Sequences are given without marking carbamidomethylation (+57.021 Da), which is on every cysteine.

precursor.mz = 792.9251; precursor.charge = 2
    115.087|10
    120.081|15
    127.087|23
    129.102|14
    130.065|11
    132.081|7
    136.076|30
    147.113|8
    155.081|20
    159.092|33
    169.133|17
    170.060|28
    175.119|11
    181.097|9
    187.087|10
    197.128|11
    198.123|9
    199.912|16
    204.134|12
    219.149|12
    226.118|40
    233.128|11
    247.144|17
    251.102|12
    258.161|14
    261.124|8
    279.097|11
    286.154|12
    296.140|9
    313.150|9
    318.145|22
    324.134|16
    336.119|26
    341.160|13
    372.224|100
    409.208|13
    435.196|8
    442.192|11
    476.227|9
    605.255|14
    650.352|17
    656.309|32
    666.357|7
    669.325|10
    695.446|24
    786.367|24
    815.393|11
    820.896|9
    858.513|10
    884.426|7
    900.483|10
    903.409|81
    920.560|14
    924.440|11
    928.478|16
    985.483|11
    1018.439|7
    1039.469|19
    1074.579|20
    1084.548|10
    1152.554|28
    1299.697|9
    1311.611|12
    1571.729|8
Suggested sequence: VWPQSEYPLIPAGK - 0.98
Formula: C76H113N17O20; Calculated monoisotopic mass: 1583.8348 Da; Cleavages seen: 7 of 13; From protein: Catalase core domain-containing protein (GEV33_012579, A0A8J6H8U8)
Interpreted peaks: 147.113 y1; 204.134 y2; 372.224 y4; 695.446 y7; 858.513 y8; 1074.579 y10; 1299.697 y12; 650.352 y12(2+); 286.154 b2; 129.102 y1-H2O; 258.161 a2; 226.118 int(PAG); 313.150 int(PQS); 442.192 int(PQSE); 605.255 int(PQSEY); 136.076 imm. Y; 159.092 imm. W
Likely co-fragmented peptide: DYGVLDEESGVTFR (2+), giving 175.119 y1; 279.097 b2; 336.119 b3; 666.357 y6; 924.440 y8; 1039.469 y9; 1152.554 y10

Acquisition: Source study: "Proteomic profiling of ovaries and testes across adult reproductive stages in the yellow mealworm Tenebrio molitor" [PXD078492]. Derived from Tenebrio molitor. Sample conditions: material: ovary; time: 1 days post-eclosion. The peptides come from proteins digested with trypsin. Fragment spectra were generated by HCD and measured on Q Exactive HF.